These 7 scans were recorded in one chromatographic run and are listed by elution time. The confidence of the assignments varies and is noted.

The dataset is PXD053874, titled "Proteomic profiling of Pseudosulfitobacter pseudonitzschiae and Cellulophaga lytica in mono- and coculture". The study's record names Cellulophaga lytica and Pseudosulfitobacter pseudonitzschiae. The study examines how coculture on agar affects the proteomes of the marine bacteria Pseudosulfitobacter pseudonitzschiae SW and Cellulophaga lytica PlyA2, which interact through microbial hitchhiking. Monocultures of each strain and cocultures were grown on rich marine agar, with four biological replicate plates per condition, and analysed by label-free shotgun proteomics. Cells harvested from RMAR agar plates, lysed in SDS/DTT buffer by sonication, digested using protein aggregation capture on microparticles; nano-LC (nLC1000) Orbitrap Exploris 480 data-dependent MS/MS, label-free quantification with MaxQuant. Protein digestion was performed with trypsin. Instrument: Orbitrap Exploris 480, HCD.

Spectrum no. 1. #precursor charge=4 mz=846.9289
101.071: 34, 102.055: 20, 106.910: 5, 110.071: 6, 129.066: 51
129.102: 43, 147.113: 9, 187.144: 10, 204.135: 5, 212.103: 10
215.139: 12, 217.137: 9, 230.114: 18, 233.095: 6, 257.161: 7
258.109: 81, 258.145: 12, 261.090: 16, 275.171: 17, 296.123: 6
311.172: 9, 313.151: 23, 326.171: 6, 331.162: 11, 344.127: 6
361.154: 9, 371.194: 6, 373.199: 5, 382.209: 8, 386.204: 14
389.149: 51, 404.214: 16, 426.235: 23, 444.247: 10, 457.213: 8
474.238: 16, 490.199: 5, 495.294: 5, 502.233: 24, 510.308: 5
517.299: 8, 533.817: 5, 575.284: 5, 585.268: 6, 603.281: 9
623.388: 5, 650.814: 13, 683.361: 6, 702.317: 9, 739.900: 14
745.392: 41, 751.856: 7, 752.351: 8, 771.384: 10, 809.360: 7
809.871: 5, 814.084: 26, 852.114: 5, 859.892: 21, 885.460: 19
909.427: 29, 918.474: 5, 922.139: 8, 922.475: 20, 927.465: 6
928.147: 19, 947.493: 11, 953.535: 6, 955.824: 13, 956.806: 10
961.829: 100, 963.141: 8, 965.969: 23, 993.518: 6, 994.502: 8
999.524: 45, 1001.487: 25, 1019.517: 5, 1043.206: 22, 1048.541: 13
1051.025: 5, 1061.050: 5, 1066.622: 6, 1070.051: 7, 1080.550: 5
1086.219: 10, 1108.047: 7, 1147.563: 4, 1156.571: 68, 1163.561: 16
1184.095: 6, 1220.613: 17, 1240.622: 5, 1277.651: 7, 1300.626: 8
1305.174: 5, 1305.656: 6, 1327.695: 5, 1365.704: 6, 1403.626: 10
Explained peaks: y1 +K at 147.113, y2 +Q at 275.171, y3 +E at 404.214, y4 +I at 517.299, y6 +PM at 745.392, y6++ at 373.199, y8 +TT at 947.493, y9 +T at 1048.541, y10 +D at 1163.561, y11 +H at 1300.626, y11++ at 650.814, y12 +C at 1403.626, y12++ at 702.317, y13++ +V at 751.856, y14++ +D at 809.360, y15++ +T at 859.892, y16++ +V at 909.427, y17++ +I at 965.969, y18++ +A at 1001.487, y19++ +V at 1051.025, y20++ +N at 1108.047, y21++ +P at 1156.571, y21+++ at 771.384, y22++ +K at 1220.613, y22+++ at 814.084, y24++ +TI at 1327.695, y24+++ at 885.460, y25+++ +Q at 928.147, y26+++ +T at 961.829, y27+++ +I at 999.524, y28+++ +M at 1043.206, y29+++ +E at 1086.219, b2 +GA at 129.066, b3 +E at 258.109, b4 +M at 389.149, b5 +I at 502.233, b6 +T at 603.281, b27+++ at 956.806, b28+++ +I at 994.502, y1-H2O at 129.102, y2-H2O at 257.161, y2-NH3 at 258.145, y3-H2O at 386.204, y21-H2O++ at 1147.563, b6-H2O at 585.268, b9-H2O at 927.465, b13-H2O at 1365.704, b13-H2O++ at 683.361, a2 at 101.071, a3 at 230.114, a4 at 361.154, a5 at 474.238, a6 at 575.284, int IT-CO at 187.144, int PN at 212.103, int IT at 215.139, int EM-CO at 233.095, int EM at 261.090, int PNV at 311.172, int TQT-H2O at 313.151, int TQT at 331.162, int IEQ at 371.194, int PNVA at 382.209, int ITQT at 444.247, int PNVAI at 495.294, imm(E) at 102.055, imm(H) at 110.071
Best hit: GAEMITQTIKPNVAIVTDVCHDTTTPMIEQK
Estimated probability: 0.90
Organism: Cellulophaga lytica | Precursor neutral mass: 3383.686 Da

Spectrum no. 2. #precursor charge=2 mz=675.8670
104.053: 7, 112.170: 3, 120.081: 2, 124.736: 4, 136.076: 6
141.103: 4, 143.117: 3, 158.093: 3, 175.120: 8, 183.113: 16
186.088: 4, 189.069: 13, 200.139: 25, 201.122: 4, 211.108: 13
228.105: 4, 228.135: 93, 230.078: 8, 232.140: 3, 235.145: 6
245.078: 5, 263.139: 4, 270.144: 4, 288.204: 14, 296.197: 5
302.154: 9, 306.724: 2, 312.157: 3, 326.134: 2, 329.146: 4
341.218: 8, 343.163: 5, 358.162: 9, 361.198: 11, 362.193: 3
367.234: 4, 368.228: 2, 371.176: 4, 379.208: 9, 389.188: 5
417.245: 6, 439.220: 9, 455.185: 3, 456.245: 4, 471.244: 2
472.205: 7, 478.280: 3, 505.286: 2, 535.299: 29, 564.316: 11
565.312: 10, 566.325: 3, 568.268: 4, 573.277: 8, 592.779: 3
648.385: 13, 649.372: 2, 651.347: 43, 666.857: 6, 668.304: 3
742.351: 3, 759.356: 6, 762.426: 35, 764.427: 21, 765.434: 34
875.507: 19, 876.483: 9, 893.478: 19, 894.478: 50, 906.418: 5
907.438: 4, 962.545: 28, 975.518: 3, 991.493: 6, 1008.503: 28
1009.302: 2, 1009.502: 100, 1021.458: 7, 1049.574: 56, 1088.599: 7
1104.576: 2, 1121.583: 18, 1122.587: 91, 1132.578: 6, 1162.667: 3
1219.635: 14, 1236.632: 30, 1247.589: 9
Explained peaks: y1 +R at 175.120, y2 +L at 288.204, y3 +E at 417.245, y4 +F at 564.316, y5 +S at 651.347, y6 +L at 764.427, y7 +E at 893.478, y8 +D at 1008.503, y9 +L at 1121.583, b2 +IN at 228.135, b3 +L at 341.218, b4 +D at 456.245, y1-NH3 at 158.093, b2-NH3 at 211.108, b4-NH3 at 439.220, b5-NH3 at 568.268, a2 at 200.139, int NLD at 343.163, int LDE at 358.162, int LDEL at 471.244, int NLDE at 472.205, imm(F) at 120.081, y6 isotope at 765.434, y7 isotope at 894.478, y8 isotope at 1009.502, y9 isotope at 1122.587
Best hit: INLDELSFELR as its M+2 isotope
Estimated probability: 0.99
Molecular formula: C60H97N15O20 | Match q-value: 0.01 | Organism: Cellulophaga lytica | Precursor neutral mass: 1349.719 Da (M+2 peak)

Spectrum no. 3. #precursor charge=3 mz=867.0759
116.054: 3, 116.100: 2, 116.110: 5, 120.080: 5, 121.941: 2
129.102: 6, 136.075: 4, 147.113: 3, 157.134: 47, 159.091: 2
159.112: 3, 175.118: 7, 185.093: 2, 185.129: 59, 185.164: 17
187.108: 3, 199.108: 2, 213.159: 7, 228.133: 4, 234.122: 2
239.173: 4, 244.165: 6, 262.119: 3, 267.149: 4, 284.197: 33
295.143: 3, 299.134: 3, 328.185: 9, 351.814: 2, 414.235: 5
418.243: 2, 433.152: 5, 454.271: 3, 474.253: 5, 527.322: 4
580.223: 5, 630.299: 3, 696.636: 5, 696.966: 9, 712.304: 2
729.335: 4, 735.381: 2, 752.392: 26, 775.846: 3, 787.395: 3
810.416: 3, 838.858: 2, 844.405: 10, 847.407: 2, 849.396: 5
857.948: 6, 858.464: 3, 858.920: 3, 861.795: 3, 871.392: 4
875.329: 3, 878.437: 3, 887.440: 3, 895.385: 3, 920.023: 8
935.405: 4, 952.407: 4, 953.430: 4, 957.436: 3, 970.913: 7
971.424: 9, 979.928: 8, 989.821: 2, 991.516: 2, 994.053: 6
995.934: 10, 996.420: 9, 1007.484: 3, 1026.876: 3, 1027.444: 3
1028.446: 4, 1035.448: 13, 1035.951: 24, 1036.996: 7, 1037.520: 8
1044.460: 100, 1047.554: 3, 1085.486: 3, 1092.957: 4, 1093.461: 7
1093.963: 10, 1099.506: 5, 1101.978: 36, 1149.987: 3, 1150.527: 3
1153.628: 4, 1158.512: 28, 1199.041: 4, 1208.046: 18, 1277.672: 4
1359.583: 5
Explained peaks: y7 at 875.329, y11 at 1359.583, y14++ +MAD at 838.858, y15++ +L at 895.385, y16++ +N at 952.407, y17++ +S at 995.934, y18++ +P at 1044.460, y19++ +D at 1101.978, y20++ +I at 1158.512, y21++ +V at 1208.046, b2 +AI at 185.129, b3 +V at 284.197, y18-H2O++ at 1035.448, y18-NH3++ at 1035.951, y19-H2O++ at 1092.957, y19-NH3++ at 1093.461, y20-NH3++ at 1149.987, y21-H2O++ at 1199.041, b10-NH3 at 1037.520, a2 at 157.134, int PS at 185.093, int IV-CO at 185.164, int IV at 213.159, int NL at 228.133, int PSN at 299.134, int VID at 328.185, imm(Y) at 136.075, y19-NH3++ isotope at 1093.963
Best hit: AIVIDPSNLMADINKENNVYQAE + a calcium ion in place of two protons (+37.947 Da) (site open)
Estimated probability: 0.40
Precursor neutral mass: 2598.206 Da

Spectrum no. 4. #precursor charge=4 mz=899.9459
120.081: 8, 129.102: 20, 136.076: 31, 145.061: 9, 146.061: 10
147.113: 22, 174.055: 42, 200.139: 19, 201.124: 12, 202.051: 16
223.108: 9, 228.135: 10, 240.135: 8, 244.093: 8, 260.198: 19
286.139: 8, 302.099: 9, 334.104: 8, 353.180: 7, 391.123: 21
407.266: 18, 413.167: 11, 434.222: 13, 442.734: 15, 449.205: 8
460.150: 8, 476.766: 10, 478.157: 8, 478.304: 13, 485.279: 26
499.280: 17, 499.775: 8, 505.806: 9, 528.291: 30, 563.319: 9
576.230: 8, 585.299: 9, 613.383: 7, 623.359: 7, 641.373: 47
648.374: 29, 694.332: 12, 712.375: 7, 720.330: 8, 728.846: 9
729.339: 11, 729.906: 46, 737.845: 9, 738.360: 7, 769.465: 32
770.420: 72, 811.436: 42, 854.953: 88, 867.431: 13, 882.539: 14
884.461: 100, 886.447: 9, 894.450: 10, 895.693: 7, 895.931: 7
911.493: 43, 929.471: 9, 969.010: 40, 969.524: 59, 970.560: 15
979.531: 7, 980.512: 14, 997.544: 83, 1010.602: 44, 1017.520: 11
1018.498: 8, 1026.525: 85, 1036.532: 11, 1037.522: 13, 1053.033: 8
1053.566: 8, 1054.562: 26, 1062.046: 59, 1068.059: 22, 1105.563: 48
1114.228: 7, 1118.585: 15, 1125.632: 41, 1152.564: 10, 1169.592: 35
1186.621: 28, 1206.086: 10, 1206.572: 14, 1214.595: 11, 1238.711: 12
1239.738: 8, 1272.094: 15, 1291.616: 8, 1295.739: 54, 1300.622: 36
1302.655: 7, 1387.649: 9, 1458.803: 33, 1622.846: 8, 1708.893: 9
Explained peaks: y1 +K at 147.113, y2 +L at 260.198, y3 +F at 407.266, y4 +A at 478.304, y6 +KY at 769.465, y7 +I at 882.539, y9 +GA at 1010.602, y9++ at 505.806, y10 +D at 1125.632, y10++ at 563.319, y11 +L at 1238.711, y12 +G at 1295.739, y12++ at 648.374, y13 +Y at 1458.803, y13++ at 729.906, y14++ +Y at 811.436, y15 +S at 1708.893, y15++ at 854.953, y16++ +L at 911.493, y17++ +D at 969.010, y18++ +D at 1026.525, y19++ +A at 1062.046, y20++ +S at 1105.563, y21++ +W[Dioxidation] at 1214.595, y22++ +D at 1272.094, y23++ +G at 1300.622, b2 +GS at 145.061, b5 +LNR at 528.291, b6 +I at 641.373, b7 +E at 770.420, b8 +N at 884.461, b8++ at 442.734, b9 +L at 997.544, b9++ at 499.280, b10 +G at 1054.562, b11 +D at 1169.592, b11++ at 585.299, b12 +W[Dioxidation] at 1387.649, b12++ at 694.332, b13++ +S at 737.845, y1-H2O at 129.102, y18-H2O++ at 1017.520, y19-H2O++ at 1053.033, y21-NH3++ at 1206.086, y23-H2O++ at 1291.616, b3-H2O at 240.135, b6-H2O at 623.359, b8-NH3 at 867.431, b8-NH3++ at 434.222, b9-H2O at 979.531, b9-NH3 at 980.512, b11-NH3 at 1152.564, b13-H2O++ at 728.846, b13-NH3++ at 729.339, a6 at 613.383, parent-NH3++++ at 895.693, int LN-CO at 200.139, int SL at 201.124, int LN at 228.135, int EN at 244.093, int LGD at 286.139, int ADD at 302.099, int DW[Dioxidation] at 334.104, int GDW[Dioxidation] at 391.123, int YGLD at 449.205, int GDW[Dioxidation]S at 478.157, imm(F) at 120.081, imm(Y) at 136.076
Best hit: GSLNRIENLGDW[Dioxidation]SADDLSYYGLDGAIKYAFLK
Estimated probability: 0.90
Molecular formula: C162H242N40O53 | Organism: Cellulophaga lytica | Precursor neutral mass: 3595.754 Da

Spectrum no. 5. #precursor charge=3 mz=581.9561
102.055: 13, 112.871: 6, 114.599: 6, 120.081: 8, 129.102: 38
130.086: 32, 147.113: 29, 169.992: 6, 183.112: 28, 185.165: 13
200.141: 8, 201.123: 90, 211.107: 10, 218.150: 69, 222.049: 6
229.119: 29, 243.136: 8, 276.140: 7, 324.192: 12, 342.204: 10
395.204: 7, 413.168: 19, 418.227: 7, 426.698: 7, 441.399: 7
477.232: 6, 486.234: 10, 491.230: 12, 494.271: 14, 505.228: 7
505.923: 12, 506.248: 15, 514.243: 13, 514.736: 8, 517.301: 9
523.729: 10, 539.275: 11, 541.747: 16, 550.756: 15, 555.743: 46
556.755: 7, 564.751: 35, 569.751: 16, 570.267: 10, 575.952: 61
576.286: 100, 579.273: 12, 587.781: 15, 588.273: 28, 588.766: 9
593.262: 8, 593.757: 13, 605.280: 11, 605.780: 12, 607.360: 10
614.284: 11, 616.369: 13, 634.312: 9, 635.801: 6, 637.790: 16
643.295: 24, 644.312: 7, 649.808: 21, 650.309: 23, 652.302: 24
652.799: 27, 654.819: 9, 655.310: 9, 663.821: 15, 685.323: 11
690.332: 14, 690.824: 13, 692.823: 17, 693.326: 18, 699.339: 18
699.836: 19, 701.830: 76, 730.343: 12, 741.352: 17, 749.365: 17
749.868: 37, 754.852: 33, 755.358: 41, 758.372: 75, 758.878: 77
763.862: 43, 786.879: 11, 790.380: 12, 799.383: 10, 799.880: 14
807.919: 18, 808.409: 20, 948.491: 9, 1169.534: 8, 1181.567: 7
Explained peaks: y1 +K at 147.113, y2 +A at 218.150, y4 +AE at 418.227, y5 +V at 517.301, y6 +V at 616.369, y9++ +PFE[Cation:Ca] at 514.243, y10++ +F at 587.781, y11++ +E at 652.302, y12++ +V at 701.830, y13++ +I at 758.372, y13+++ at 505.923, y14++ +V at 807.919, b2 +EV at 229.119, b3 +I at 342.204, y1-H2O at 129.102, y1-NH3 at 130.086, y2-H2O at 200.141, y9-H2O++ at 505.228, y10-NH3++ at 579.273, y11-H2O++ at 643.295, y12-H2O++ at 692.823, y12-NH3++ at 693.326, y13-H2O++ at 749.365, y13-NH3++ at 749.868, y14-NH3++ at 799.383, b2-H2O at 211.107, b3-H2O at 324.192, a1 at 102.055, a2 at 201.123, parent-H2O+++ at 575.952, parent-NH3+++ at 576.286, imm(F) at 120.081, y11++ isotope at 652.799, y13++ isotope at 758.878, y14-NH3++ isotope at 799.880
Best hit: EVIVEFPFEVVAEAK + a calcium ion in place of two protons (+37.947 Da) (site open)
Estimated probability: 0.90
Organism: Cellulophaga lytica | Precursor neutral mass: 1742.846 Da

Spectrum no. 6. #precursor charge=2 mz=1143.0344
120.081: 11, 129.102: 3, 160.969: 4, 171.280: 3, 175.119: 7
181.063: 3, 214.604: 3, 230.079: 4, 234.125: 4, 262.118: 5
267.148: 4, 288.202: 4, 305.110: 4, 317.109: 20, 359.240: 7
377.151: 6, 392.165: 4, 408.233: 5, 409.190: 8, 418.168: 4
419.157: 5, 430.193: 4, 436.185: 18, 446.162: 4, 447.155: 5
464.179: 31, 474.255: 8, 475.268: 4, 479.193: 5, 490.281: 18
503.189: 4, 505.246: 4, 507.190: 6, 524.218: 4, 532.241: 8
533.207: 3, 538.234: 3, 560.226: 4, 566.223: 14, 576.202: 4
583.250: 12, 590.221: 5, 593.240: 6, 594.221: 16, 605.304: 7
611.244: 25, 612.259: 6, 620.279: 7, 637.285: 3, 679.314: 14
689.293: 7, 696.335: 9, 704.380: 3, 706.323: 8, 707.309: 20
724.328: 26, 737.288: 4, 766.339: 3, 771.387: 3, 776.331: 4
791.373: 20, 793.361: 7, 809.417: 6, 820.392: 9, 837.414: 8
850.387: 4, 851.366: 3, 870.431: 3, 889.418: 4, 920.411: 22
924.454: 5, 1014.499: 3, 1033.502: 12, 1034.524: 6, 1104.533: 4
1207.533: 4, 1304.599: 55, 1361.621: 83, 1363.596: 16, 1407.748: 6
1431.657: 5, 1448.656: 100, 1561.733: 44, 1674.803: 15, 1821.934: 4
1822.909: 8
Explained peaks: y1 +R at 175.119, y2 +L at 288.202, y3 +A at 359.240, y4 +M at 490.281, y5 +D at 605.304, y7 +GE at 791.373, y8 +E at 920.411, y9 +I at 1033.502, y10 +A at 1104.533, y11 +C at 1207.533, y12 +P at 1304.599, y13 +G at 1361.621, y14 +S at 1448.656, y15 +L at 1561.733, y16 +L at 1674.803, b3 +SDN at 317.109, b4 +F at 464.179, b5 +F at 611.244, b6 +L at 724.328, b7 +L at 837.414, b8 +S at 924.454, b4-H2O at 446.162, b4-NH3 at 447.155, b5-H2O at 593.240, b5-NH3 at 594.221, b6-H2O at 706.323, b6-NH3 at 707.309, b7-NH3 at 820.392, a4 at 436.185, a5 at 583.250, a6 at 696.335, a7 at 809.417, int DN at 230.079, int NF-CO at 234.125, int NF at 262.118, int NFF at 409.190, int DNFF at 524.218, imm(F) at 120.081
Best hit: SDNFFLLSGPCAIEGEDMALR
Estimated probability: 0.90
Organism: Cellulophaga lytica | Precursor neutral mass: 2284.054 Da

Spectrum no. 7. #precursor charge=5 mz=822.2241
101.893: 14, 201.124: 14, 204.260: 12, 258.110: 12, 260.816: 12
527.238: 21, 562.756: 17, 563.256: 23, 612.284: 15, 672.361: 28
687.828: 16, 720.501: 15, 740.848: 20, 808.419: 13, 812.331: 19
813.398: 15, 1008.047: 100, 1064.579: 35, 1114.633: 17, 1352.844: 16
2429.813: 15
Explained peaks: y17++ at 1008.047, y17+++ at 672.361, y18++ +I at 1064.579, b7 at 812.331, b9++ +IQ at 527.238, b10++ +A at 562.756, b11++ +V at 612.284, b13++ +QE at 740.848, int TV at 201.124, int QE at 258.110, b10++ isotope at 563.256
Best hit: N[Deamidated]GHEPEFIQAVQEVAETVIPYIADHDIYNGKNILLR
Estimated probability: 0.50
Precursor neutral mass: 4106.084 Da